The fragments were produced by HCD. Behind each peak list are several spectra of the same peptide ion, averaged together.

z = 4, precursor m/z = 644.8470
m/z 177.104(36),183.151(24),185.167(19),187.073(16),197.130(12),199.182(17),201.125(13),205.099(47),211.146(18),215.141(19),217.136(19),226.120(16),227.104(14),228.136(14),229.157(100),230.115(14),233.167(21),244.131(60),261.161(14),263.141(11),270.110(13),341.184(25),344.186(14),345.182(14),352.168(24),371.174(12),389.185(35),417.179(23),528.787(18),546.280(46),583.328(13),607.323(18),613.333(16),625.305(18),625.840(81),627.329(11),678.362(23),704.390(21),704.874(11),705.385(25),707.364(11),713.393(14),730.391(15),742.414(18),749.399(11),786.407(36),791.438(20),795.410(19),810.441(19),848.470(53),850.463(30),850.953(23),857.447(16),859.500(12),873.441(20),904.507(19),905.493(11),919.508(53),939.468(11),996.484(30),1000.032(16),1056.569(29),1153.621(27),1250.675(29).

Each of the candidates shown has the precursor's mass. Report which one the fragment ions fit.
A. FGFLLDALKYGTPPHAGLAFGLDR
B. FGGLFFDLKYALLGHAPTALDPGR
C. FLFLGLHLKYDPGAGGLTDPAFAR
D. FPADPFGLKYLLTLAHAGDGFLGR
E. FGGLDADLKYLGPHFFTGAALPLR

A, FGFLLDALKYGTPPHAGLAFGLDR. How many b and y ions does each candidate match? 19 for A, 4 for B, 4 for C, 1 for D and 6 for E.

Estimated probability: 0.99
Annotated peaks: 625.840 [y12++], 919.508 [y9], 848.470 [y8], 205.099 [b2], 786.407 [y15++], 177.104 [a2], 850.463 [y16++], 1250.675 [y12], 1056.569 [y10], 1153.621 [y11], 352.168 [b3], 678.362 [y6], 850.953 [y16++ isotope], 233.167 [int. FL-CO], 791.438 [y7], 810.441 [y23+++], 742.414 [y21+++], 528.787 [y10++], 607.323 [y5], 187.073 [int. DA], 1000.032 [y19++], 613.333 [b11++], 261.161 [int. FL], 704.874 [y14++]